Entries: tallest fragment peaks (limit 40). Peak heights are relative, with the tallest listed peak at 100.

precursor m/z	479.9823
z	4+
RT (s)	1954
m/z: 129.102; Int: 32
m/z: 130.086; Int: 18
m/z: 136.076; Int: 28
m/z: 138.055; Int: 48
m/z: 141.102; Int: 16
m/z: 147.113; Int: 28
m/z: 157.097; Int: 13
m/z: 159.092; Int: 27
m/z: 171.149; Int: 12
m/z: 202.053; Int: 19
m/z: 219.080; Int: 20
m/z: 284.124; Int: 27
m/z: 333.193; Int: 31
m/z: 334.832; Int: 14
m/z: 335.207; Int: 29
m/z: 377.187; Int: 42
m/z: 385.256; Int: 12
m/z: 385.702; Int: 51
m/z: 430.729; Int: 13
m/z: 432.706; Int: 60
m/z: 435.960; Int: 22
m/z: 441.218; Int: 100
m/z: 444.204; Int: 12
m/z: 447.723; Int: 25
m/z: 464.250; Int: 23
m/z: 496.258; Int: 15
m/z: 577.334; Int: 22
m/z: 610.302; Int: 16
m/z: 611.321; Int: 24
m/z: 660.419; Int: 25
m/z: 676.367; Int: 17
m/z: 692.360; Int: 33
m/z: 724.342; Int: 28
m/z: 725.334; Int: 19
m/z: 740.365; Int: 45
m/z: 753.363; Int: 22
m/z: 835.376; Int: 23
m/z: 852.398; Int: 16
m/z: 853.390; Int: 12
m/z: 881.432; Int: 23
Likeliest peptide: KEVHGMAQPSQNNYWK [0.99]
Molecular formula: C84H125N25O25S; Mass error: +0.1 ppm; Backbone bonds with an ion: 8 of 15; Protein match: Stromal cell-derived factor 2 (SDF2, Q99470); Location: 174-189; Taxon: Homo sapiens; Measured neutral mass: 1915.900 Da; Order not shown by the fragments: K1-A7, P9-S10
Peak labels: 129.102 (y1-H2O); 130.086 (y1-NH3); 136.076 (imm Y); 147.113 (y1); 159.092 (imm W); 333.193 (y2); 377.187 (b7++); 432.706 (b8-NH3++); 441.218 (b8++); 496.258 (y3); 610.302 (y4); 724.342 (y5); 753.363 (b7); 835.376 (y6-NH3); 852.398 (y6); 881.432 (b8)

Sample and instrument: Sample species: Homo sapiens. The fragmentation method was HCD.